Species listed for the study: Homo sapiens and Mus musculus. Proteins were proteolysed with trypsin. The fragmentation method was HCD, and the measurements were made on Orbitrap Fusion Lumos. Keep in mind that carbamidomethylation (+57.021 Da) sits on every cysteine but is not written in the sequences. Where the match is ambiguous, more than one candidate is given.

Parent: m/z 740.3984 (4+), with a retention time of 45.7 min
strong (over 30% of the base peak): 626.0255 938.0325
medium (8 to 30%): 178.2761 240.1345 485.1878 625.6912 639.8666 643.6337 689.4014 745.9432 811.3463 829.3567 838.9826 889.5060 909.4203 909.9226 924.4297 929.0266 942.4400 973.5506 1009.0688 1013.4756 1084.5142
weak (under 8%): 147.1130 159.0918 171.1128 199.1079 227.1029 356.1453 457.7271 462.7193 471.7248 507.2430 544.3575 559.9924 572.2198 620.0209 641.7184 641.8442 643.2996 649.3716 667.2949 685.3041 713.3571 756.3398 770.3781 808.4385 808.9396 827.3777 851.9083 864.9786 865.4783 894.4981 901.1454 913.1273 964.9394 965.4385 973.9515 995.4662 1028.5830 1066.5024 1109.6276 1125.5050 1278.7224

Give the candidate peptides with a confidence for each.
1. EKPEEESLAAPTWLVHLQQVERQIK: 0.99

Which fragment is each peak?
147.1130  y1
159.0918  imm W
171.1128  internal PT-CO
199.1079  internal PT
227.1029  internal PE
240.1345  b2-H2O
356.1453  internal PEE
462.7193  b8-H2O++
471.7248  b8++
485.1878  internal PEEE
507.2430  b9++
544.3575  y4
572.2198  internal PEEES
625.6912  y15+++
626.0255  y15+++ M+1
639.8666  y10++
649.3716  y16+++
685.3041  internal PEEESL
689.4014  y11++
745.9432  y12++
811.3463  b7-H2O
829.3567  b7
838.9826  y13++
889.5060  y14++
901.1454  y23+++
924.4297  b8-H2O
929.0266  y15-H2O++
938.0325  y15++
942.4400  b8
973.5506  y16++
995.4662  b9-H2O
1009.0688  y17++
1013.4756  b9
1028.5830  y8
1066.5024  b10-H2O
1084.5142  b10
1278.7224  y10

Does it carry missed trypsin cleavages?
Yes: after R22 (1 in all).

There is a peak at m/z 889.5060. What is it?
The m/z 889.5060 peak is y14++, meaning the last 14 residues (TWLVHLQQVERQIK), charge 2+.

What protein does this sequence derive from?
Protein transport protein Sec16A (SEC16A, O15027, Homo sapiens), residues 1864 to 1888.

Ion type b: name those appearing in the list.
b7, b8, b9 and b10.